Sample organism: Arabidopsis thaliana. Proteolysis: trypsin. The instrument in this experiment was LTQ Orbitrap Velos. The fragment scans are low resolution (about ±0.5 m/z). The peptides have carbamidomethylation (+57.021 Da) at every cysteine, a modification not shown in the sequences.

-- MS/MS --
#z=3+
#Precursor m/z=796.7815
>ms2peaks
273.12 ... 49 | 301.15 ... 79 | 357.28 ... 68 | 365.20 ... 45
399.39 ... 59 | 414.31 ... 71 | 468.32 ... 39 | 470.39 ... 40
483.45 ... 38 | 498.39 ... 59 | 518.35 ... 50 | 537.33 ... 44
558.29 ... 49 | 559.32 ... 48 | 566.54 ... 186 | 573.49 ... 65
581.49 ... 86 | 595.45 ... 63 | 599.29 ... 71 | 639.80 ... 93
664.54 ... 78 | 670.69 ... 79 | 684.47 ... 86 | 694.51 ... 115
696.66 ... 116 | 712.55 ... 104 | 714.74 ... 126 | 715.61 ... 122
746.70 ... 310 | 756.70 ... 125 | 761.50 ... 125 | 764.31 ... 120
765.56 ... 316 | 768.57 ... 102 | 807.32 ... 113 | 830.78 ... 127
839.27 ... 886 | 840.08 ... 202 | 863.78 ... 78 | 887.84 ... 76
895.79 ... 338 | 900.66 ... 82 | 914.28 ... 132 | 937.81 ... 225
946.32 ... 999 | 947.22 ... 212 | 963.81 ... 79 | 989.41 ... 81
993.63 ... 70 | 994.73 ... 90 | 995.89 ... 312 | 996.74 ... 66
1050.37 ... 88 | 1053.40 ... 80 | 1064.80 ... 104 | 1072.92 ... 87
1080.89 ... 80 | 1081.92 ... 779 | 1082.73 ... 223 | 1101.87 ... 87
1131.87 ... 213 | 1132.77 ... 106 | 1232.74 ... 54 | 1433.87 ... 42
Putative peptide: LLGDVTIANGGVM[Oxidation]PNIHSLLLPK
Reliability: 0.99
Lower-ranked matches: n/a
PTMs: oxidation on M13 | Mass error: -0.8 ppm | Backbone bonds with an ion: 12 of 22 | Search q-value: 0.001 | From protein: Probable histone H2A.2 (At3g20670, Q9LHQ5) | Position in protein: 98-120 | Protein's organism: Arabidopsis thaliana | Order taken from the database: A8-N9, G10-V12, P14-H17, S18-L19, L21-K23
Peak assignments: 357.28 is y3; 399.39 is b4; 470.39 is y4; 498.39 is b5; 566.54 is y10^2 or y5-NH3; 581.49 is b6-H2O; 599.29 is b6; 639.80 is y11^2; 670.69 is y6; 684.47 is a7; 694.51 is b7-H2O; 712.55 is b7; 746.70 is y14^2; 765.56 is b8-H2O; 839.27 is y16^2; 895.79 is y17^2; 946.32 is y18^2; 993.63 is b11-H2O; 995.89 is y19^2; 1053.40 is y20^2; 1072.92 is y21-H2O^2 or b21^2; 1081.92 is y21^2; 1131.87 is y10; 1132.77 is y10 M+1